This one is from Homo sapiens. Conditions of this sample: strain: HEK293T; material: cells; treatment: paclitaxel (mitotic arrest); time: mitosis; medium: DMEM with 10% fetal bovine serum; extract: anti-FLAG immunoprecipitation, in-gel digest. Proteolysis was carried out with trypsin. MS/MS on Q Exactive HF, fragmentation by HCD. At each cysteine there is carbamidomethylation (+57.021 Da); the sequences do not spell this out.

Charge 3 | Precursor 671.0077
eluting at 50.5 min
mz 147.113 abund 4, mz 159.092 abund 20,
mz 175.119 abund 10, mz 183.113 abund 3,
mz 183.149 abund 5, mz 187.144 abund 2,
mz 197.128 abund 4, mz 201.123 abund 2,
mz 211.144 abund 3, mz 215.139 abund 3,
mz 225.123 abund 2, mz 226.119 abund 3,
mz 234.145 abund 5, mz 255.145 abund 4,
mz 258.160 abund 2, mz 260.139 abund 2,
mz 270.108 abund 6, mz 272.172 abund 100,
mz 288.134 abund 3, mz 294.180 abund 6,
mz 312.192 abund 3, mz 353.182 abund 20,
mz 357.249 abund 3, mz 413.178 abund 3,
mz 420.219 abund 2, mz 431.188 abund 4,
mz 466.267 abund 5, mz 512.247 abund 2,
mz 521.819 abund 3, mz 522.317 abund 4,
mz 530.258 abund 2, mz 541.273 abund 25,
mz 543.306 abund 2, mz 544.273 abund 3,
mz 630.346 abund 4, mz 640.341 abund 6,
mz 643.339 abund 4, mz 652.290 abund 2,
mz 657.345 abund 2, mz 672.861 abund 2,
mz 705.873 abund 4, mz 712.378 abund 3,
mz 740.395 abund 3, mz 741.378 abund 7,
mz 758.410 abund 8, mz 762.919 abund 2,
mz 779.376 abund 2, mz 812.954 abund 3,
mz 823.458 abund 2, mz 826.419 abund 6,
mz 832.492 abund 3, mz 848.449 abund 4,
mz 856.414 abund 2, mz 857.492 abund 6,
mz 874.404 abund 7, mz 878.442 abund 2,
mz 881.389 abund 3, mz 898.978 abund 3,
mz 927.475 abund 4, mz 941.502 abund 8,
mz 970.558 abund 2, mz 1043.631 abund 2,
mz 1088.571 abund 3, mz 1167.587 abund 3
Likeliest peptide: ISASNAVCAPLTWVPGDPR
ID confidence: confident
Runners-up: -
PTMs: only the fixed ones
Elemental formula: C88H139N25O27S
Calculated monoisotopic mass: 2009.9993 Da
Precursor mass error: +1.0 ppm
Explained intensity: 61%
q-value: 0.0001
Protein: Mediator of RNA polymerase II transcription subunit 4 (MED4, Q9NPJ6)
Measured neutral mass: 2010.001 Da
Order not shown by the fragments: I1-S2, A3-A6, C8-A9, P10-L11, P15-D17
Peaks accounted for: y1 +R (175.119), y2 +P (272.172), y5 +PGD (541.273), y6 +V (640.341), y7 +W (826.419), y8 +T (927.475), b2 +IS (201.123), b6 (544.273), b7 +V (643.339), b9 +CA (874.404), y2-NH3 (255.145), b2-H2O (183.113), b12-H2O (1167.587), int. PL-CO (183.149), int. LT-CO (187.144), int. VP (197.128), int. PL (211.144), int. LT (215.139), int. TW-CO (260.139), int. PGD (270.108), int. TW (288.134), int. PLT-H2O (294.180), int. PLT (312.192), imm(W) (159.092)